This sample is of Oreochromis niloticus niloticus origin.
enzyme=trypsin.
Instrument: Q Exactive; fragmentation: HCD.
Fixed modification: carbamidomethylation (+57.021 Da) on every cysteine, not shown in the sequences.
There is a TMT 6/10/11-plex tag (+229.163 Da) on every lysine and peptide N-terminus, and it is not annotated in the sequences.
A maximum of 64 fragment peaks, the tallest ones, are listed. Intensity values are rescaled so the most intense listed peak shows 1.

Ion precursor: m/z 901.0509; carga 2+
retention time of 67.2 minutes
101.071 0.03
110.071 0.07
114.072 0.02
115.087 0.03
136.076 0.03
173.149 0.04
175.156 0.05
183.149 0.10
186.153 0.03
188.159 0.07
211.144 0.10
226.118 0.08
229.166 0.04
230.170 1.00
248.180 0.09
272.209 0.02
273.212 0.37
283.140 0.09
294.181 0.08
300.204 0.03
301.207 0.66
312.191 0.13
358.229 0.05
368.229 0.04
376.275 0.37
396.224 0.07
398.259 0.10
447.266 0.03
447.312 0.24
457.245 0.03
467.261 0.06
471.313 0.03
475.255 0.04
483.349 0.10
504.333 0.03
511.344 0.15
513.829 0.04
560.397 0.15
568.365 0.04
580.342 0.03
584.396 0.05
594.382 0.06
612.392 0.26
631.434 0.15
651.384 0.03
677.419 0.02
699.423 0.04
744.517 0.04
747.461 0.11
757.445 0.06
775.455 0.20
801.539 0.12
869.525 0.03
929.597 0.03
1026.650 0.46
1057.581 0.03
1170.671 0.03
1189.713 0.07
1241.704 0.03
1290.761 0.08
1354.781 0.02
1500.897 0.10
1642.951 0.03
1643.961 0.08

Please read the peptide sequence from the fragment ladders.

Neutral precursor mass: 1800.087 Da, from m/z 901.0509 at charge 2+.

y series | from C-terminus | start H2O + H+ (19.018):
y1 376.275: +357.257 = K(+229.16)
y2 447.312: +71.037 = A
y3 560.397: +113.085 = L/I
y4 631.434: +71.037 = A
y5 744.517: +113.083 = L/I
y6 801.539: +57.022 = G
y7 929.597: +128.058 = Q
y8 1026.650: +97.053 = P
y9 1189.713: +163.063 = Y
y10 1290.761: +101.048 = T
y12 1500.897: +210.136 = maybe L/I + P; order not shown
Remainder from the last y ion to MH+: 300.20 = A with the terminal +229.16

b-ion ladder, read starting at the N-terminus, from a single proton (1.007):
b1 301.207: +300.200 = A with the terminal +229.16
b2 398.259: +97.052 = P
b3 511.344: +113.085 = L/I
b4 612.392: +101.048 = T
b5 775.455: +163.063 = Y
b? 1057.581: +282.126 = a gap, not read here
b? 1170.671: +113.090 = L/I
b? 1241.704: +71.033 = A
b? 1354.781: +113.077 = L/I
Last b ion to whole peptide (MH+, less water): 428.30 = maybe A + K(+229.16); order not shown

Peptide match APITYPQGLALAK; calc. mass 1800.092 Da. The mass differences alone cannot distinguish L from I.

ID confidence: confident
Fragment matches: imm. Q at 101.071 | imm. Y at 136.076 | int PI-CO at 183.149 | int PI at 211.144 | int PQ at 226.118 | whole tag at 230.170 | a1 at 273.212 | int PQG at 283.140 | int PIT-H2O at 294.181 | b1 at 301.207 | int PIT at 312.191 | y1 at 376.275 | int PQGL at 396.224 | b2 at 398.259 | y2 at 447.312 | int PQGLA at 467.261 | int PITY at 475.255 | a3 at 483.349 | b3 at 511.344 | y8++ at 513.829 | y3 at 560.397 | int PQGLAL at 580.342 | a4 at 584.396 | b4-H2O at 594.382 | b4 at 612.392 | y4 at 631.434 | y5 at 744.517 | a5 at 747.461 | b5-H2O at 757.445 | b5 at 775.455 | y6 at 801.539 | y7 at 929.597 | y8 at 1026.650 | b8 at 1057.581 | b9 at 1170.671 | y9 at 1189.713 | b10 at 1241.704 | y10 at 1290.761 | b11 at 1354.781 | y12 at 1500.897